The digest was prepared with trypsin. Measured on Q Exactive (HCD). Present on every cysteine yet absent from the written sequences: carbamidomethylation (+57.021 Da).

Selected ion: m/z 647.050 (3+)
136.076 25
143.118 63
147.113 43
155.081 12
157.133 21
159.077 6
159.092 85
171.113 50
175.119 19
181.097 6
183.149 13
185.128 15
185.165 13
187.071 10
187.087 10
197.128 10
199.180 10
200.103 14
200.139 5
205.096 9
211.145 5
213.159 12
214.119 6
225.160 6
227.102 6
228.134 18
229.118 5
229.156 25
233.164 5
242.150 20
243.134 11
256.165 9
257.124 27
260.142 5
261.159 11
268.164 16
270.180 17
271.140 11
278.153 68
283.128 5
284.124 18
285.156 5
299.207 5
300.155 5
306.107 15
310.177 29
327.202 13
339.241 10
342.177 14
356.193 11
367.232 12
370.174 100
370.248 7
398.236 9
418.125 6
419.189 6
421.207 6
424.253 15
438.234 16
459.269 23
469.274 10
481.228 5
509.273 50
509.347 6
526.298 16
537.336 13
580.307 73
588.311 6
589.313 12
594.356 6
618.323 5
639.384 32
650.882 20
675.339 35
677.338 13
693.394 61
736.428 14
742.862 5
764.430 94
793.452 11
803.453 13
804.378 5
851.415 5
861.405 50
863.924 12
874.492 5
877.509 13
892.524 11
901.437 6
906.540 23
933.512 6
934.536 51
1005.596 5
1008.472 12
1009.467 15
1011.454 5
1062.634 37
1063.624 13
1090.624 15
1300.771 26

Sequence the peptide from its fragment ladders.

Precursor record: m/z 647.050 | charge 3+ | neutral mass 1938.128 Da.

y series, C-terminal residue first, counted from water plus a proton (19.018):
y1 147.113: +128.095 = K
y2 310.177: +163.064 = Y
y3 438.234: +128.057 = Q
y4 509.273: +71.039 = A
y5 580.307: +71.034 = A
y6 693.394: +113.087 = L/I
y7 764.430: +71.036 = A
y8 877.509: +113.079 = L/I
y9 934.536: +57.027 = G
y(n) 1090.624: +156.088 = possibly R, or G + V
y(n) 1300.771: +210.147 = possibly L/I + P
The last y ion falls 638.36 short of MH+, which corresponds to an unresolved gap

Reading from the N-terminal end, the b series starts at a proton (1.007):
b2 171.113: +170.106 = possibly A + V, or G + L/I
b3 270.180: +99.067 = V
b4 327.202: +57.022 = G
b5 398.236: +71.034 = A
b6 526.298: +128.062 = Q
b7 639.384: +113.086 = L/I
b8 736.428: +97.044 = P
b10 906.540: +170.112 = possibly A + V, or G + L/I
b11 1005.596: +99.056 = V
b12 1062.634: +57.038 = G

Across the two ladders, b 736.428 to the complement of y 1090.624: 113.09 = L/I
Across the two ladders, b 906.540 to the complement of y 1090.624: 57.02 = G

Putting the steps together: [170.106 Da]VGAQLPLGVGLALAAQYK. This is not a full sequence. L = Leu or Ile.

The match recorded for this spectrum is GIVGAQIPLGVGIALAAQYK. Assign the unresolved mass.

170.106: GI, 170.106 by calculation
The peptide's calculated mass is 1938.130 Da.

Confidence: 0.99
Peak assignments:
| m/z | ion |
|---|---|
| 147.113 | y1 |
| 310.177 | y2 |
| 438.234 | y3 |
| 509.273 | y4 |
| 580.307 | y5 |
| 693.394 | y6 |
| 764.430 | y7 |
| 877.509 | y8 |
| 934.536 | y9 |
| 1090.624 | y11 |
| 1300.771 | y13 |
| 650.882 | y13(2+) |
| 171.113 | b2 |
| 270.180 | b3 |
| 327.202 | b4 |
| 398.236 | b5 |
| 526.298 | b6 |
| 639.384 | b7 |
| 736.428 | b8 |
| 906.540 | b10 |
| 1005.596 | b11 |
| 1062.634 | b12 |
| 421.207 | y3-NH3 |
| 143.118 | a2 |
| 299.207 | a4 |
| 157.133 | int. IA-CO |
| 183.149 | int. IP-CO |
| 185.128 | int. IA |
| 185.165 | int. IV-CO |
| 200.103 | int. AQ |
| 211.145 | int. IP |
| 213.159 | int. IV |
| 214.119 | int. GVG |
| 228.134 | int. VGA |
| 242.150 | int. QI |
| 256.165 | int. ALA |
| 257.124 | int. GAQ |
| 268.164 | int. PLG |
| 271.140 | int. AAQ |
| 356.193 | int. VGAQ |
| 367.232 | int. PLGV |
| 424.253 | int. PLGVG |
| 537.336 | int. PLGVGI |
| 136.076 | imm Y |